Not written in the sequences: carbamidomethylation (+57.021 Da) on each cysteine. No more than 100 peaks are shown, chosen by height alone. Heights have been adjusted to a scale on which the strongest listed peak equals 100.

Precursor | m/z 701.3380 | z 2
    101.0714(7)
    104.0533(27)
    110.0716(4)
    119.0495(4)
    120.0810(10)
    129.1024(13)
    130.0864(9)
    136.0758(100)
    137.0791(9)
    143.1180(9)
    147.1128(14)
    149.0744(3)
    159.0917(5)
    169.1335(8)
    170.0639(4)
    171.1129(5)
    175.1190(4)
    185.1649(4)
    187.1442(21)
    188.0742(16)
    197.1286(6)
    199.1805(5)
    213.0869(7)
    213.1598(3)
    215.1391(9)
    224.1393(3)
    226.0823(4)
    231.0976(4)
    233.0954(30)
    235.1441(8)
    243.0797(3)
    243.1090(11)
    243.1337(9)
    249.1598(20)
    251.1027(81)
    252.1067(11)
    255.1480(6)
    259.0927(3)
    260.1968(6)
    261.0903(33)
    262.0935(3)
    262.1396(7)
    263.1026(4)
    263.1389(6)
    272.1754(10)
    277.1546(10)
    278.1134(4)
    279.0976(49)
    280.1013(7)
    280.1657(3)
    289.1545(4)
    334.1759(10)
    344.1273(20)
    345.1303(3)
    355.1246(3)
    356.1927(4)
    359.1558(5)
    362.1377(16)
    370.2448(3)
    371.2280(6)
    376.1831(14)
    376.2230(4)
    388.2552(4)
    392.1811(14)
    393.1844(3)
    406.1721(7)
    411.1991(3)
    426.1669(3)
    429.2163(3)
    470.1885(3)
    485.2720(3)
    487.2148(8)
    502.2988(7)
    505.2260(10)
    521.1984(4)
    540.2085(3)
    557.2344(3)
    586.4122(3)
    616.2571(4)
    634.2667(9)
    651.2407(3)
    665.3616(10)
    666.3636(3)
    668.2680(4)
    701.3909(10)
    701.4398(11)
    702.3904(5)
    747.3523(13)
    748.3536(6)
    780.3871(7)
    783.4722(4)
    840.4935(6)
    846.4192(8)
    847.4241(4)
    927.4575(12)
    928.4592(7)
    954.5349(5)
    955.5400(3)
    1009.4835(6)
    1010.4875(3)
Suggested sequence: METIFDYNQIK (99%)
PTMs: none; Precursor mass error: -2.2 ppm; Intensity explained: 40%; Protein match: 3-hydroxyacyl-[acyl-carrier-protein] dehydratase FabZ (fabZ, P64107); Protein positions: 1-11; Organism: Staphylococcus aureus; Precursor neutral mass: 1400.661 Da
Matched peaks: 147.1128 -> y1+, 260.1968 -> y2+, 388.2552 -> y3+, 502.2988 -> y4+, 665.3616 -> y5+, 780.3871 -> y6+, 927.4575 -> y7+, 261.0903 -> b2+, 362.1377 -> b3+, 129.1024 -> y1-H2O+, 130.0864 -> y1-NH3+, 370.2448 -> y3-H2O+, 371.2280 -> y3-NH3+, 485.2720 -> y4-NH3+, 243.0797 -> b2-H2O+, 344.1273 -> b3-H2O+, 233.0954 -> a2+, 356.1927 -> internal-NQI, 406.1721 -> internal-YNQ, 426.1669 -> internal-FDY, 521.1984 -> internal-DYNQ, 540.2085 -> internal-FDYN, 101.0714 -> imm Q, 104.0533 -> imm M, 120.0810 -> imm F, 136.0758 -> imm Y, 137.0791 -> imm Y 13C, 262.0935 -> b2+ 13C, 345.1303 -> b3-H2O+ 13C, 666.3636 -> y5+ 13C, 928.4592 -> y7+ 13C
Likely interfering peptide: DYLYVLEENDK/2 at m/z 700.83, with 262.1396 -> y2+, 279.0976 -> b2+, 376.1831 -> y3+, 392.1811 -> b3+, 505.2260 -> y4+, 634.2667 -> y5+, 747.3523 -> y6+, 846.4192 -> y7+, 1009.4835 -> y8+

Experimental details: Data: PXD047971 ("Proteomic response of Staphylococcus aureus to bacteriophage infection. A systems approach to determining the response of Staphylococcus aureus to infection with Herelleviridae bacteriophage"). Organism(s): Staphylococcus aureus. Enzymatic digestion was performed using trypsin. The experiment used Q Exactive HF as its mass spectrometer.